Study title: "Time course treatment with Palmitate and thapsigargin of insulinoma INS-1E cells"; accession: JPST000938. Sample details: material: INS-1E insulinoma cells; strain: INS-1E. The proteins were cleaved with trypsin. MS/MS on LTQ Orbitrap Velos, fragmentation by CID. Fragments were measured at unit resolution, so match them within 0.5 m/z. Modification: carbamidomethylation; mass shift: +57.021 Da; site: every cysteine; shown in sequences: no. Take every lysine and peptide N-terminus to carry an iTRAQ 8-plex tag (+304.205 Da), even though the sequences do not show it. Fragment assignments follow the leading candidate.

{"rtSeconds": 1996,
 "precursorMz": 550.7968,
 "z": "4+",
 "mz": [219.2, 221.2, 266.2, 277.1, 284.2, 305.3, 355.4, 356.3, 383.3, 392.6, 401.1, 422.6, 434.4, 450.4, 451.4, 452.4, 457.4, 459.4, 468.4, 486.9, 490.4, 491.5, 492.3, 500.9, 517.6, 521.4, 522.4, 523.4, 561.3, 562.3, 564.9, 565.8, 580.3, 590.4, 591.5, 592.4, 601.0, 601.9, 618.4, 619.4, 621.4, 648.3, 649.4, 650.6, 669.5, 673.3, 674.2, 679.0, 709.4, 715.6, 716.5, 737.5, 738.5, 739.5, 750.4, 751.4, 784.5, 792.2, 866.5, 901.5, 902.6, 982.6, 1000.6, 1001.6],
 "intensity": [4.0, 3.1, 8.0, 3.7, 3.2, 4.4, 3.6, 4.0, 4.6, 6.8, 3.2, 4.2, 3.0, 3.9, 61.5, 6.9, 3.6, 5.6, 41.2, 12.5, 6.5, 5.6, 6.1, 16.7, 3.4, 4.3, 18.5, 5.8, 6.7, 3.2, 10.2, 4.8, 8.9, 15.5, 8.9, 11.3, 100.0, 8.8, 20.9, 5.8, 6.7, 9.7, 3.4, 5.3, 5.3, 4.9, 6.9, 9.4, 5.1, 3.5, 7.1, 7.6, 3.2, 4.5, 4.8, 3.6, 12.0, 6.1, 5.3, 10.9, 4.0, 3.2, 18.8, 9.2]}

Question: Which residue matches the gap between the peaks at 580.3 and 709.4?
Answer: Gap of 129.1 observed, consistent with residue mass 129.0 for glutamate (E).

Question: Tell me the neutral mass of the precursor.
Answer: It is 2199.158 Da, since (m/z − 1.00728) × 4 gives that value.

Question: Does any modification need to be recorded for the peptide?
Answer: The answer is no.

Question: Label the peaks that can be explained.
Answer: y1 +K = 451.4; y2 +E = 580.3; y3 +E = 709.4; y5^2 +PE = 468.4; y8^2 +PPA = 601.0; y9^2 +V = 650.6; y10^2 +G = 679.0; b2 +GQ = 490.4; b3 +A = 561.3; b4 +G = 618.4; b7 +PEG = 901.5; b8 +V = 1000.6; b8^2 = 500.9; b8-H2O = 982.6; a4 = 590.4; y1 isotope = 452.4; b4 isotope = 619.4; b7 isotope = 902.6; b8 isotope = 1001.6

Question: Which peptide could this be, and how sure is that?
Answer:
1. GQAGPEGVPPAPEEEK	0.99

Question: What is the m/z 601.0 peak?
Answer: mz=601.0; ion=y8^2; description=the last 8 residues (PPAPEEEK), charge 2+

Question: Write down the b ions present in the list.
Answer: b2, b3, b4, b7 and b8.

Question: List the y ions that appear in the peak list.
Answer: y1, y2, y3, y5, y8, y9 and y10.